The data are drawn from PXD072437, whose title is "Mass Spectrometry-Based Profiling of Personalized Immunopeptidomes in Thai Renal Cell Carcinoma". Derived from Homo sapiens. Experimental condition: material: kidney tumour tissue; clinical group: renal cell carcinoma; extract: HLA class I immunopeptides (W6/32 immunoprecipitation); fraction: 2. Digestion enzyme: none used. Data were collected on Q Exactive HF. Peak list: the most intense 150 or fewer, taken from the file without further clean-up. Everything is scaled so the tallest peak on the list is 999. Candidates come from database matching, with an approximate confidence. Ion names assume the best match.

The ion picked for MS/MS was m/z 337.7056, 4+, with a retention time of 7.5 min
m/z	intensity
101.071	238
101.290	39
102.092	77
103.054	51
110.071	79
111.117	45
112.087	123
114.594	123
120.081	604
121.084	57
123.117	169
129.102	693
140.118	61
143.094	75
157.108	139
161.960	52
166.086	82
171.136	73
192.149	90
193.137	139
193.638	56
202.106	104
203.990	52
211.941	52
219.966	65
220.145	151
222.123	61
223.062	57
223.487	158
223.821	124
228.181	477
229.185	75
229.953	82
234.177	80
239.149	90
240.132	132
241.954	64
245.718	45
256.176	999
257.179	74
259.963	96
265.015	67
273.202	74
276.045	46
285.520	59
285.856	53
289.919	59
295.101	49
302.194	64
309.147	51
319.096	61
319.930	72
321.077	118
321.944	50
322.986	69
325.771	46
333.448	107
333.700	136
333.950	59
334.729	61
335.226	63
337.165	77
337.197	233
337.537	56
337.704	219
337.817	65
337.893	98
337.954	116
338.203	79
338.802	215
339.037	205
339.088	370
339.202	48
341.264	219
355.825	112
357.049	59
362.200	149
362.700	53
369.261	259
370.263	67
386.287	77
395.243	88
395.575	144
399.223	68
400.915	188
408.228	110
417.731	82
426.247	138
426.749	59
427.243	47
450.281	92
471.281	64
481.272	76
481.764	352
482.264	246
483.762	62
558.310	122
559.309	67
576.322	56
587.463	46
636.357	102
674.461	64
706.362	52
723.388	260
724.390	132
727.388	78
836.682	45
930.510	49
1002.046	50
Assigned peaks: 101.07 is imm. Q | 112.09 is imm. R-17 | 120.08 is b2-17^2 | 166.09 is y1 | 228.18 is a2 | 229.19 is a2+i | 239.15 is b2-17 | 256.18 is b2 | 257.18 is b2+i | 333.45 is parent-17^4 | 333.70 is parent-17^4+i | 333.95 is parent-17^4+2i | 337.70 is parent^4 | 337.95 is parent^4+i | 338.20 is parent^4+2i | 341.26 is a3 | 362.20 is y5^2 | 362.70 is y5^2+i | 369.26 is b3 | 370.26 is b3+i | 417.73 is y6-17^2 | 426.25 is y6^2 | 426.75 is y6^2+i | 450.28 is y3 | 471.28 is int. WRK | 481.27 is y7-18^2 | 481.76 is y7-17^2 | 482.26 is y7-17^2+i | 558.31 is int. KSWR | 559.31 is int. KSWR+i | 636.36 is y4 | 706.36 is y5-17 | 723.39 is y5 | 724.39 is y5+i
Likeliest peptide: RVIQKSWRKF (confident)
Mods: none | Formula: C63H102N20O13 | Bonds covered: 7 of 9 | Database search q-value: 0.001 | Protein: Unconventional myosin-Ie (MYO1E, Q12965) | Position in protein: 700-709 | Protein's organism: Homo sapiens | Neutral mass: 1346.793 Da | Order taken from the database: R1-V2, R8-K9